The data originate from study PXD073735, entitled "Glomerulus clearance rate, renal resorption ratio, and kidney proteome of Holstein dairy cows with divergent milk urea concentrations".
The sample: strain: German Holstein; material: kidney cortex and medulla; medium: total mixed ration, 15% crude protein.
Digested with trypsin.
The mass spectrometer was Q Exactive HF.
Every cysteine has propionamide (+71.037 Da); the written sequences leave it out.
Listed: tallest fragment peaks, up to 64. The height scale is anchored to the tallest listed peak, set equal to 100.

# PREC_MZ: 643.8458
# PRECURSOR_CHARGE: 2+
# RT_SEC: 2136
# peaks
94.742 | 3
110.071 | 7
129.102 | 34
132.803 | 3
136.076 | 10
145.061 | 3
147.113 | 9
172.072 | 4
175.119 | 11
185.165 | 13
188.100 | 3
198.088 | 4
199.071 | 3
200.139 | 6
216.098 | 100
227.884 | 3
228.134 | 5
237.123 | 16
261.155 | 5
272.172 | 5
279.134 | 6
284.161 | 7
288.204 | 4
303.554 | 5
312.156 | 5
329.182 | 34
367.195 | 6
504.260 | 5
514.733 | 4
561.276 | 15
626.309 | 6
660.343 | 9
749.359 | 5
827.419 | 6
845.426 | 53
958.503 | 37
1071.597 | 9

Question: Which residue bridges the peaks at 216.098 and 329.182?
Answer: The residue matching the gap of 113.084 is leucine or isoleucine (L/I), residue mass 113.084.

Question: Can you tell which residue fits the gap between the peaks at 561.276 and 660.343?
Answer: The interval measures 99.067 and matches valine (V), residue mass 99.068.

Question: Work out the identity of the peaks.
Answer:
110.071 H immonium
129.102 y1-18
136.076 Y immonium
147.113 y1
188.100 a2
198.088 b2-18
199.071 b2-17
200.139 int(NI-28)
216.098 b2
228.134 int(NI)
312.156 b3-17
329.182 b3
367.195 y3
504.260 y4
561.276 y5
660.343 y6
845.426 y8
958.503 y9
1071.597 y10

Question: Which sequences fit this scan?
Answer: TNILGQVGHGYK - high, 99%

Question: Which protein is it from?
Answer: Short/branched chain specific acyl-CoA dehydrogenase, mitochondrial (ACADSB, Q5EAD4), residues 273 to 284.